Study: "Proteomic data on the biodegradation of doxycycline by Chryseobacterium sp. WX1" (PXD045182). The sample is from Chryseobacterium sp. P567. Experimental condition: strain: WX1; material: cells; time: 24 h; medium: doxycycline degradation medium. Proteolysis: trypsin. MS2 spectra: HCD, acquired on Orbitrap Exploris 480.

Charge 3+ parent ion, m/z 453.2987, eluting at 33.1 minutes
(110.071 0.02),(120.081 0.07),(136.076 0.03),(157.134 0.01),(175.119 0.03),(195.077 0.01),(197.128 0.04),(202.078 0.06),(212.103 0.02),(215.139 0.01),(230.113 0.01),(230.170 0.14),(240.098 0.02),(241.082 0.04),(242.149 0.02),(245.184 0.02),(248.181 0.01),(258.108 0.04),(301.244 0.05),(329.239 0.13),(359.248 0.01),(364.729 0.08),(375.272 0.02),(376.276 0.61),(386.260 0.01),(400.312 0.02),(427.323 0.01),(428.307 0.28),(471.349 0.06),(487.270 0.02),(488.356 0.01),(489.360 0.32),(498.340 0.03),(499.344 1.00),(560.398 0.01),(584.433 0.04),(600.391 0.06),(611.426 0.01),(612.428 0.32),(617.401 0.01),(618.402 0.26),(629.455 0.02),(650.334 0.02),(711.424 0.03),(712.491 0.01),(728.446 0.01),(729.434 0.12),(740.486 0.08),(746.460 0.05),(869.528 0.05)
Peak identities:
y1 376.28
y2 489.36
y2 2+ 245.18
y3 618.40
y4 746.46
b1 329.24
b2 428.31
b3 499.34
b4 612.43
b5 740.49
b6 869.53
y1-NH3 359.25
y3-H2O 600.39
y4-H2O 728.45
y4-NH3 729.43
y4-H2O 2+ 364.73
a1 301.24
a2 400.31
a3 471.35
a4 584.43
a5 712.49
internal-QE-CO 230.11
internal-QE-H2O 240.10
internal-IQ 242.15
internal-QE 258.11
whole tag 230.17
Match: [+229.1629]-VVAIQEIK[+229.1629] (prob. 99%)
PTMs: a TMT 6/10/11-plex tag on the N-terminus and a TMT 6/10/11-plex tag on K8 | Error: -0.3 ppm